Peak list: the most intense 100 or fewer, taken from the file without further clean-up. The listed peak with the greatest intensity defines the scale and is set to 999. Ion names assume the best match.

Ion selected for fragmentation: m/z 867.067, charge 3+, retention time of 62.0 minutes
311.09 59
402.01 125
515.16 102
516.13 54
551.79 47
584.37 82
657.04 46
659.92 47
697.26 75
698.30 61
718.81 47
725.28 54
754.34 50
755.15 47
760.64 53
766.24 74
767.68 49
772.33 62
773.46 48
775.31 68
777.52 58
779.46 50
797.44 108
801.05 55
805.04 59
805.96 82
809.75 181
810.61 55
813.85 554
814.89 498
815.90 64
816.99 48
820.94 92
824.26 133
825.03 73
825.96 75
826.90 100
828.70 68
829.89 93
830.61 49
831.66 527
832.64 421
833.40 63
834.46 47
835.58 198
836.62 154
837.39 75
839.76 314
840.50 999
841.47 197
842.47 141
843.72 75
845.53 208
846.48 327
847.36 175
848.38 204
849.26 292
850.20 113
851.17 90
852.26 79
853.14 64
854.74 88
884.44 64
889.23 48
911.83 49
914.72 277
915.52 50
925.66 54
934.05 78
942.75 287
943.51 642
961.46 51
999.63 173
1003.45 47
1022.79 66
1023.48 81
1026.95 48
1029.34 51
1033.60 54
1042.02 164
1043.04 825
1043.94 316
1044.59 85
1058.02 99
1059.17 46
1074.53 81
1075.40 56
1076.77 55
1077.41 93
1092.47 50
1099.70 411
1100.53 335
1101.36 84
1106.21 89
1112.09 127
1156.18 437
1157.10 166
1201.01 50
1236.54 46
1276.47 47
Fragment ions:
1092.47 y(9)
775.31 y(13)^2+
914.72 y(15)^2+
942.75 y(16)^2+
999.63 y(17)^2+
1043.04 y(18)^2+
1099.70 y(19)^2+
402.01 b(3)
515.16 b(4)
772.33 b(7)
1074.53 y(9)-H2O
584.37 b(5)-H2O
1156.18 y(20)^2+ or b(20)^2+
1075.40 y(9)-H2O M+1
Proposed peptide: (+57.02)-AC(+57.02)LISLGYDVENDRQGDAEFNR
ID confidence: doubtful, 35%

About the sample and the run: Cleavage enzyme: trypsin. The data were collected using CID fragmentation. MS2 resolution: low (0.5 m/z tolerance).